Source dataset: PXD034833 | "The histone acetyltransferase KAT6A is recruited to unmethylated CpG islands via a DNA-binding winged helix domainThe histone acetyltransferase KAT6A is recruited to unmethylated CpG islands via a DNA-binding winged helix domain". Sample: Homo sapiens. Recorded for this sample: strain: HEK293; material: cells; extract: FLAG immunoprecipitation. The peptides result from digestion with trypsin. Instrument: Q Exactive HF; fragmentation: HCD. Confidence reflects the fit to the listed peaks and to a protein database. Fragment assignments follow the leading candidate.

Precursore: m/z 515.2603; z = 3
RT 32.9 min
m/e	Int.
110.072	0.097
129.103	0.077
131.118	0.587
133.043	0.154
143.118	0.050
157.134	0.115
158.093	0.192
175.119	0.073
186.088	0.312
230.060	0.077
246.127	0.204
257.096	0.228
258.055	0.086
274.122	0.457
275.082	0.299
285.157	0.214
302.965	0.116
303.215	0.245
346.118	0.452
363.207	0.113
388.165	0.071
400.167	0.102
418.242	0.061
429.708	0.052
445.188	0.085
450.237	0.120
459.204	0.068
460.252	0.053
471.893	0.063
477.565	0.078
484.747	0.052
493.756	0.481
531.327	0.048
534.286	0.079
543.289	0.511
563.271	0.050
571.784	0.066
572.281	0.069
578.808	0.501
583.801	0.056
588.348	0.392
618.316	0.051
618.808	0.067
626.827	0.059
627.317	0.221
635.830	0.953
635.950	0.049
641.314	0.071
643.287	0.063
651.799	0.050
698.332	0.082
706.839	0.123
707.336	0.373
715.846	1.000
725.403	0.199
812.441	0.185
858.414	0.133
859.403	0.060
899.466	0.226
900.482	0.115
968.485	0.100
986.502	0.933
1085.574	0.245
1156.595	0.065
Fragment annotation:
* 303.215 = y2+ +RK
* 418.242 = y3+ +D
* 531.327 = y4+ +L
* 588.348 = y5+ +G
* 725.403 = y6+ +H
* 363.207 = y6++
* 812.441 = y7+ +S
* 899.466 = y8+ +S
* 450.237 = y8++
* 986.502 = y9+ +S
* 493.756 = y9++
* 1085.574 = y10+ +V
* 543.289 = y10++
* 578.808 = y11++ +A
* 635.830 = y12++ +N
* 715.846 = y13++ +C[Carbamidomethyl]
* 477.565 = y13+++
* 274.122 = b2+ +IC[Carbamidomethyl]
* 388.165 = b3+ +N
* 459.204 = b4+ +A
* 129.103 = y1-H2O+
* 968.485 = y9-H2O+
* 484.747 = y9-H2O++
* 534.286 = y10-H2O++
* 626.827 = y12-H2O++
* 627.317 = y12-NH3++
* 706.839 = y13-H2O++
* 707.336 = y13-NH3++
* 246.127 = a2+
* 158.093 = int NA-CO
* 186.088 = int NA
* 275.082 = int C[Carbamidomethyl]N
* 285.157 = int NAV
* 346.118 = int C[Carbamidomethyl]NA
* 445.188 = int C[Carbamidomethyl]NAV
* 110.072 = imm H
* 133.043 = imm C(cam)
Match: IC[Carbamidomethyl]NAVSSSHGLDRK
How sure: very high
Chemical formula: C62H106N22O22S | Calculated monoisotopic mass: 1542.7573 Da | Mass error: +1.2 ppm | Protein match: Histone acetyltransferase KAT6A (KAT6A, Q92794) | Position in protein: 32-45 | Species: Homo sapiens | Precursor neutral mass: 1542.759 Da